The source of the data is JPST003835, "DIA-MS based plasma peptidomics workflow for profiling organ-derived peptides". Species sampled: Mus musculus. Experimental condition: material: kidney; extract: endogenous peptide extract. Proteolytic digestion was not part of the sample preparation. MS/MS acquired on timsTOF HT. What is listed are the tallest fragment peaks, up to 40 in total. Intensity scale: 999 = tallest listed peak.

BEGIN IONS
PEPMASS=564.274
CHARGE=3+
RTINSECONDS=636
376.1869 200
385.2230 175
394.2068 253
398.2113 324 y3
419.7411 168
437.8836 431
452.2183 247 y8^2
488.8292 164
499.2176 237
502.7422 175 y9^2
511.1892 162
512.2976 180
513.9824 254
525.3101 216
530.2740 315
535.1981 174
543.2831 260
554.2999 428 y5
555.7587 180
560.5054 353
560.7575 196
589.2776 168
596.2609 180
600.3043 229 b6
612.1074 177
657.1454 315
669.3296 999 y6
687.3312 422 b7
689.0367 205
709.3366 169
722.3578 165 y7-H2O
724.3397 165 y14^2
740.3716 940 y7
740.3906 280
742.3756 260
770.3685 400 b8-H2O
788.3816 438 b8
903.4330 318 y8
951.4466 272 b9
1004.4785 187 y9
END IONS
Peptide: DKLGDASTYADGVHNK
Match confidence: confident
Mods: none | Elemental formula: C71H111N21O27 | Calculated mass: 1689.7958 Da | Bonds covered: 8 of 15 | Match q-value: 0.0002 | From protein: Apolipoprotein A-IV (Apoa4, P06728) | Species: Mus musculus | Observed mass: 1689.800 Da | Residues whose order the peaks leave open: D1-K2, L3-A6, G12-V13, H14-K16